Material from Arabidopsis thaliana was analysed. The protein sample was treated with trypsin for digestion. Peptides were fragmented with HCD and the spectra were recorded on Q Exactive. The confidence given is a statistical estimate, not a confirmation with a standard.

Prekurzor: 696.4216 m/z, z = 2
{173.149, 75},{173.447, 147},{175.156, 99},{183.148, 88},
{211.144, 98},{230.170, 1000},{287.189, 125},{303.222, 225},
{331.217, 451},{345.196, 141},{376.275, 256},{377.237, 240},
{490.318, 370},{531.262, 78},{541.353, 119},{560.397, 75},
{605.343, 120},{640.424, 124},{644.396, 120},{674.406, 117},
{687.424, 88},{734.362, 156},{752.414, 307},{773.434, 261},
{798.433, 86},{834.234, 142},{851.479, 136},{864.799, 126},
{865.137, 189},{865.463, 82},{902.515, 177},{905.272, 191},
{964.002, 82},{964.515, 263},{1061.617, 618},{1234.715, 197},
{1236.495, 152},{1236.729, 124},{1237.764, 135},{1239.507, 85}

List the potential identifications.
(tmt)-TPLVFDNK(tmt) (90%)

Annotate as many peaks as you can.
230.170 is tag ion; 303.222 is a1+; 331.217 is b1+; 376.275 is y1+; 490.318 is y2+; 541.353 is b3+; 605.343 is y3+; 640.424 is b4+; 752.414 is y4+; 851.479 is y5+; 902.515 is b6+; 1061.617 is y7+

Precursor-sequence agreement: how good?
A theoretical m/z of 696.4186 puts the error at +4.3 ppm.

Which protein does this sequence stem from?
Peroxidase 33 (PER33, P24101), residues 256 to 263; it is shared, with other genes numbering 2.

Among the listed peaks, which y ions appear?
y1, y2, y3, y4, y5 and y7.

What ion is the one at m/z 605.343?
m/z 605.343: y3+, the last 3 residues (DNK), charge 1+.